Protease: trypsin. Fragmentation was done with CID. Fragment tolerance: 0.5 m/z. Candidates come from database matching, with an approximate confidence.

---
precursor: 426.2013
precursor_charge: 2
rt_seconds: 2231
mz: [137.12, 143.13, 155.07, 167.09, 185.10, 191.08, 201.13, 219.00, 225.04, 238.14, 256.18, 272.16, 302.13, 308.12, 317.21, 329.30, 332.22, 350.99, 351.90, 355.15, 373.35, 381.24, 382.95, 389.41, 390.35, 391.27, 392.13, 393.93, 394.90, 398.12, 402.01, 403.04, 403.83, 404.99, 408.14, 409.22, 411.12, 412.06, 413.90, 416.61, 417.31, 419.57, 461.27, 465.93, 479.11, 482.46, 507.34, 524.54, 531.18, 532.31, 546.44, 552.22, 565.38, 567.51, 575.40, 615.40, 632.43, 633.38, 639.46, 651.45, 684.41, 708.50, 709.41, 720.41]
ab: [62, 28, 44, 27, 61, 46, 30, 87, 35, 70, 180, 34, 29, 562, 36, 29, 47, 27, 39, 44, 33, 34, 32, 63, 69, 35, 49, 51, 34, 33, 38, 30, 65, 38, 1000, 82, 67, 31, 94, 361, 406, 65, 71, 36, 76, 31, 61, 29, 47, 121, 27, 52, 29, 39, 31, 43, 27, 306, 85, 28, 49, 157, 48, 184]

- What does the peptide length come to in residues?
  It has 7 residues.

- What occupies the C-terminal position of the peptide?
  It is arginine (R).

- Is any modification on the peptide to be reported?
  Reportable modification: yes; a heavy SILAC label on R7.

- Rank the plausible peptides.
    MSTAEFR[Label:13C(6)15N(4)] (prob. 99%)

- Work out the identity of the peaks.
  y1 185.10 | a2 191.08 | b2-H2O 201.13 | b2 219.00 | b3-H2O 302.13 | y2 332.22 | prec-H2O++ 417.31 | y3 461.27 | y4 532.31 | y5-H2O 615.40 | y5 633.38 | y6 720.41

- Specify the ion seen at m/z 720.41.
  The ion observed at m/z 720.41 is y6. It represents the last 6 residues (STAEFR), charge 1+.

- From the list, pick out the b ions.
  b2.

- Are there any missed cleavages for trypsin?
  No, none.